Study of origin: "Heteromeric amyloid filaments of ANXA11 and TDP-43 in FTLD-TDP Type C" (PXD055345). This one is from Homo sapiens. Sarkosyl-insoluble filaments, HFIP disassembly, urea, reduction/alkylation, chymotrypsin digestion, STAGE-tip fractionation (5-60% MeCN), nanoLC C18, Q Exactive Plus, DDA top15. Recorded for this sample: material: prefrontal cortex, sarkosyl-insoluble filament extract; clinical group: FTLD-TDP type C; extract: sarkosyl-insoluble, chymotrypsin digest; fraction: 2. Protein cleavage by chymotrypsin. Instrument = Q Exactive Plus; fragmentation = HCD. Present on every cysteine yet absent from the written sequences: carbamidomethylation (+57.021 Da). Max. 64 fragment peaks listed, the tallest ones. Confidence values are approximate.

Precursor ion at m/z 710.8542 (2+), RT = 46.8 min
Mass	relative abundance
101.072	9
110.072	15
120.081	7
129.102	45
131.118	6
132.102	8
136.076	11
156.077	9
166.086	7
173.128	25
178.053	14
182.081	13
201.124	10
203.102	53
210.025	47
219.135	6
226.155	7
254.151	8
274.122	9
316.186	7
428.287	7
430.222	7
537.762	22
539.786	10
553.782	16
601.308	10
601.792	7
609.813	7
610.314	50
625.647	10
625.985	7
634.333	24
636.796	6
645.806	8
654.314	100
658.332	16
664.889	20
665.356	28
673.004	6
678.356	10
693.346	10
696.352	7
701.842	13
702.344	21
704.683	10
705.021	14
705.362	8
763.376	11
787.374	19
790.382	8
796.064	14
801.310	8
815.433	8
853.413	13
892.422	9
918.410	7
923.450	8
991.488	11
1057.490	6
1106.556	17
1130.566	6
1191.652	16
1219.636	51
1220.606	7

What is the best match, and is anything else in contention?
LCRVEEMRQSL, probability 0.99

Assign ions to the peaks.
101.072 = immonium Q, 132.102 = y1, 201.124 = y2-H2O, 219.135 = y2, 274.122 = b2, 430.222 = b3, 537.762 = b8²⁺, 601.792 = b9²⁺, 634.333 = y5, 636.796 = b10-NH3²⁺, 645.806 = y10-NH3²⁺, 654.314 = y10²⁺, 658.332 = b5, 701.842 = p-H2O²⁺, 702.344 = p-NH3²⁺, 763.376 = y6, 787.374 = b6, 892.422 = y7, 918.410 = b7, 991.488 = y8, 1057.490 = b8-NH3, 1130.566 = y9-NH3

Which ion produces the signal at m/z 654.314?
That's y10²⁺ at m/z 654.314, in other words the last 10 residues (CRVEEMRQSL), charge 2+.

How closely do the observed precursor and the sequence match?
A theoretical m/z of 710.8554 puts the error at -1.7 ppm.

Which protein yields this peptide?
NADH dehydrogenase [ubiquinone] iron-sulfur protein 2, mitochondrial (NDUFS2, O75306), residues 331 to 341.

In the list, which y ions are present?
y1, y2, y5, y6, y7, y8 and y10.